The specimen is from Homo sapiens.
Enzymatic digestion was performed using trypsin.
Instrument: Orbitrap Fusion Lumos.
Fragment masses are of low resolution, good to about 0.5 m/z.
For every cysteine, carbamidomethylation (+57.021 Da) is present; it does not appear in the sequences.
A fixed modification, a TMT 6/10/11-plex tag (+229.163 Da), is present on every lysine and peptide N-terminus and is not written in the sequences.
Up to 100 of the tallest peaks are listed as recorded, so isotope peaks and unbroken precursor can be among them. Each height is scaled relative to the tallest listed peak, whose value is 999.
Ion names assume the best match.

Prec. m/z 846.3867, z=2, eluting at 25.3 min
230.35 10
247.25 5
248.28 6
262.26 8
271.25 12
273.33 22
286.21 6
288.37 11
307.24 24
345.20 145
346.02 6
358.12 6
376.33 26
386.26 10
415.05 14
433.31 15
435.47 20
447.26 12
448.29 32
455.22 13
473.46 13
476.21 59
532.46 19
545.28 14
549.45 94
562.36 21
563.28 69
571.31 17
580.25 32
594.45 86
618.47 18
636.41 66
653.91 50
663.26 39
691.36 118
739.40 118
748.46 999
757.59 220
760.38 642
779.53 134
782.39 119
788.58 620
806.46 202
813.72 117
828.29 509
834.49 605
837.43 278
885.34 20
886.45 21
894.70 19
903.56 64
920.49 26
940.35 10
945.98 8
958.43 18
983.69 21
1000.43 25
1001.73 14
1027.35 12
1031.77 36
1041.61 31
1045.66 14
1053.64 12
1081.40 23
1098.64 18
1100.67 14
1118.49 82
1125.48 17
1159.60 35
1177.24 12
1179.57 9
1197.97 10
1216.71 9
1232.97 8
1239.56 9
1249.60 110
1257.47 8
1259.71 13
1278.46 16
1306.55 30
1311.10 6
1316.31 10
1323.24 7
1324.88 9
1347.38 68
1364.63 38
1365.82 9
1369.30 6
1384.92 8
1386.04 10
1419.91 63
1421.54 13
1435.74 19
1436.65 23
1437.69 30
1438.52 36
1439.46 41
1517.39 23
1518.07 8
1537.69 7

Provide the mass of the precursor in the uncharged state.
The calculation (m/z − 1.00728) × 2 returns 1690.759 Da.

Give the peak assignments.
y3 +FIR 435.47
y4 +N 549.45
y5 +S 636.41
y7 +PT 834.49
b1 +D 345.20
b2 +M 476.21
b3 +S 563.28
b4 +Q 691.36
y8-H3PO4 903.56
y10-H3PO4 1118.49
y11-H3PO4 1249.60
b5-H3PO4 760.38
b7-H3PO4 958.43
b9-H3PO4 1159.60
b10-H3PO4 1306.55
a2 448.29
a4 663.26
prec-H2O^2 837.43

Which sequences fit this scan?
DMSQS(ph)PTSNFIR
Assignment confidence: almost certain

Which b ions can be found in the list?
b1, b2, b3 and b4.

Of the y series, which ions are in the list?
y3, y4, y5 and y7.

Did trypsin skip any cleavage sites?
It has none.

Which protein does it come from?
Dedicator of cytokinesis protein 10 (DOCK10, Q96BY6), residues 873 to 884.